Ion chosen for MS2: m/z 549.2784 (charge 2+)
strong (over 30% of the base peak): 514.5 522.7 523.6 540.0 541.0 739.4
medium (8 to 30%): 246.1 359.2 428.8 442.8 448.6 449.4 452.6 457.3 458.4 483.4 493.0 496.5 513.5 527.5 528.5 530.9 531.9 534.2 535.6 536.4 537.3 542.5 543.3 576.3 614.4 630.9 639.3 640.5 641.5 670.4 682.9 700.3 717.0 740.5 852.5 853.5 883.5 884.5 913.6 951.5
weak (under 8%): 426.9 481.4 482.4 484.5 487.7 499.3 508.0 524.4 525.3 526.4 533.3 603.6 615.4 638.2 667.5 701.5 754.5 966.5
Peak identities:
576.3  y6
739.4  y7
852.5  y8
426.9  y8++
966.5  y9
359.2  b3
951.5  b9
246.1  b2 or y2
540.0  p-H2O++
740.5  y7 iso1
853.5  y8 iso1
Likeliest peptide: MNIYMAAGVK (prob. 99%)
Monoisotopic mass: 1096.5409 Da
Bonds covered: 5 of 9
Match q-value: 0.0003
Observed mass: 1096.542 Da
Order not fixed by the main ion series: M5-V9

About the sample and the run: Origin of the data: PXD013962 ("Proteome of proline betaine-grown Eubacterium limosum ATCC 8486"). Sampled organism(s): Eubacterium limosum. Conditions of this sample: strain: ATCC 8486; material: cells; medium: defined medium with 50 mM proline betaine; treatment: growth substrate proline betaine. Digestion was done with trypsin. Analysis was carried out on Orbitrap Fusion. Fragment tolerance: 0.5 m/z.